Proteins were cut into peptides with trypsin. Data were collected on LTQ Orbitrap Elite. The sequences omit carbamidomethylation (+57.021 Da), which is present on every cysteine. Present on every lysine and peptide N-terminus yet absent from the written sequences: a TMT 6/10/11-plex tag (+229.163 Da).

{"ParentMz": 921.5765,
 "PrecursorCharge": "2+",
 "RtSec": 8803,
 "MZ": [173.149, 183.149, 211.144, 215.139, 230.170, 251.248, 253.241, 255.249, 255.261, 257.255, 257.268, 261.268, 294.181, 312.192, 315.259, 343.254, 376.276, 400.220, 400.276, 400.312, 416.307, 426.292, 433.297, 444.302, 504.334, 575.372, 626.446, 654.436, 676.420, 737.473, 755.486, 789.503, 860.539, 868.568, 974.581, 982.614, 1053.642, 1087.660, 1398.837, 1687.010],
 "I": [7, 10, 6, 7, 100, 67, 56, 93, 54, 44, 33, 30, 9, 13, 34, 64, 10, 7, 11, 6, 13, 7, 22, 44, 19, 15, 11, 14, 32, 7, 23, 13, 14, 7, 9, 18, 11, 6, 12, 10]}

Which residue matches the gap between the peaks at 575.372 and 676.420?
Observed difference: 101.048. Matching residue: threonine (T). Residue mass: 101.048.

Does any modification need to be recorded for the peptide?
Negative.

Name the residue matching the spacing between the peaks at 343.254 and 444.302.
Gap: 101.048 | Match: threonine (T) | Residue mass: 101.048

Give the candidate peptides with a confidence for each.
LTPITLNAITAAGK [0.99]

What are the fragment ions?
m/z 230.170: whole tag
m/z 343.254: b1
m/z 444.302: b2
m/z 315.259: a1
m/z 676.420: y5
m/z 755.486: b5
m/z 433.297: y2
m/z 504.334: y3
m/z 982.614: b7
m/z 575.372: y4
m/z 654.436: b4
m/z 860.539: y7
m/z 312.192: internal-TPI
m/z 789.503: y6
m/z 416.307: a2
m/z 626.446: a4
m/z 1053.642: b8
m/z 183.149: internal-PI-CO
m/z 376.276: y1
m/z 974.581: y8
m/z 294.181: internal-TPI-H2O
m/z 868.568: b6
m/z 215.139: internal-IT
m/z 426.292: b2-H2O
m/z 737.473: b5-H2O
m/z 400.220: internal-TLNA
m/z 211.144: internal-PI
m/z 1087.660: y9

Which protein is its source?
Electron transfer flavoprotein subunit alpha (A0A3Q2D5N0), residues 75 to 88.

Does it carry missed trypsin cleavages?
None were missed.

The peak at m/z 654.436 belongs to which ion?
The signal at m/z 654.436 is annotated b4: the first 4 residues (LTPI), charge 1+.

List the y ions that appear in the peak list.
y1, y2, y3, y4, y5, y6, y7, y8 and y9.